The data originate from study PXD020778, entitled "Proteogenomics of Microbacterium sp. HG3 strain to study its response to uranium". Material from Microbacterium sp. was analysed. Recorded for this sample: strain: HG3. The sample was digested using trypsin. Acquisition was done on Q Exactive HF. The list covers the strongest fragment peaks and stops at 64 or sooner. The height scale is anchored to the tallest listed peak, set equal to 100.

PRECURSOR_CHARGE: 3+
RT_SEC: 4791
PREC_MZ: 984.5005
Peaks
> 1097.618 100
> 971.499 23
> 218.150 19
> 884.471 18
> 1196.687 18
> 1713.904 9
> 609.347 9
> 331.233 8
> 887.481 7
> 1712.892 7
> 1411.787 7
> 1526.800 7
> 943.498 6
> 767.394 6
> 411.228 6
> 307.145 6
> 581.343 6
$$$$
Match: AGRNPIFQSHMWDGSAVPLAENIEIAK
Certainty: high
Monoisotopic mass: 2950.4760 Da | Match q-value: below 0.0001 | Measured neutral mass: 2950.480 Da | Residues the ladder does not order: A1-I6, F7-Q8, H10-M11, G14-A16, P18-L19, A20-E24, A26-K27
Fragment assignments:
- y2, 218.150
- y3, 331.233
- y8, 887.481
- y10, 1097.618
- y11, 1196.687
- y14, 1411.787
- y15, 1526.800
- y16, 1712.892
- b6, 609.347
- b8, 884.471
- b9, 971.499
- y16 13C, 1713.904